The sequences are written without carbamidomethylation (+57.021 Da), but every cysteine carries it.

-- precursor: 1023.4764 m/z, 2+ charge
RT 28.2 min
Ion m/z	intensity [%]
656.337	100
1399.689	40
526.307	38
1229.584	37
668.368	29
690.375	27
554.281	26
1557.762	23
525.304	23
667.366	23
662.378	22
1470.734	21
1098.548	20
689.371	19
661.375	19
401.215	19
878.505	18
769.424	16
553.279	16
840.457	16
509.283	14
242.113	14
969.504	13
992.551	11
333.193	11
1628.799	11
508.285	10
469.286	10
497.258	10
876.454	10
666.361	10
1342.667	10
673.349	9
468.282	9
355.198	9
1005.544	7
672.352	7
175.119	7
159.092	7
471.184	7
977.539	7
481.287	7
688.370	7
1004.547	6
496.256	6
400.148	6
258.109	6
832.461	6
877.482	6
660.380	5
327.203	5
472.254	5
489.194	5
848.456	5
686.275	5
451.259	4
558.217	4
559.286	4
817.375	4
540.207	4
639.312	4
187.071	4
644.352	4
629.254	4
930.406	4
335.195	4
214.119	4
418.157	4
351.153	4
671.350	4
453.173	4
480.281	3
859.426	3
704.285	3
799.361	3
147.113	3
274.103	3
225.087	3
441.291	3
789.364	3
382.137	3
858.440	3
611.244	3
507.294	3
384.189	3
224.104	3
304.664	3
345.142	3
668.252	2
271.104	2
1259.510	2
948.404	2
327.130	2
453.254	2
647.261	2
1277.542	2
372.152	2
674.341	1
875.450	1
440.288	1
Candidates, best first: {"SGSGEASAGLMEEALPSAPER": "firm"}
Formula: C83H136N24O34S; Cleavages seen: 15 of 20; Species: Homo sapiens; Specificity: one end was not made by the enzyme; Order not fixed by the main ion series: S1-E5, P19-E20
Peak assignments:
656.34 → y_6
1399.69 → y_13
1229.58 → y_11
1557.76 → y_15
1470.73 → y_14
1098.55 → y_10
401.22 → y_3
769.42 → y_7
840.46 → y_8
969.50 → y_9
1628.80 → y_16
1342.67 → y_12
175.12 → y_1
471.18 → b_6-H2O
400.15 → b_5-H2O
258.11 → internal-GEA
472.25 → y_4
489.19 → b_6
686.28 → b_9-H2O
558.22 → b_7-H2O
559.29 → y_5
817.38 → b_10
639.31 → y_6-NH3
187.07 → internal-GE
629.25 → b_8-H2O
930.41 → b_11-H2O
418.16 → b_5
704.29 → b_9
799.36 → b_10-H2O
274.10 → internal-SGE
384.19 → y_3-NH3
345.14 → internal-SGEA
271.10 → b_4-H2O
1259.51 → b_14-H2O
948.40 → b_11
647.26 → b_8
1277.54 → b_14

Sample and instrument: In terms of species, the sample is from Homo sapiens. Sample details: material: cell lysate GST pull-down; extract: GST affinity purification, tryptic peptides. Digestion: trypsin. Fragmentation by HCD; spectra measured on Q Exactive.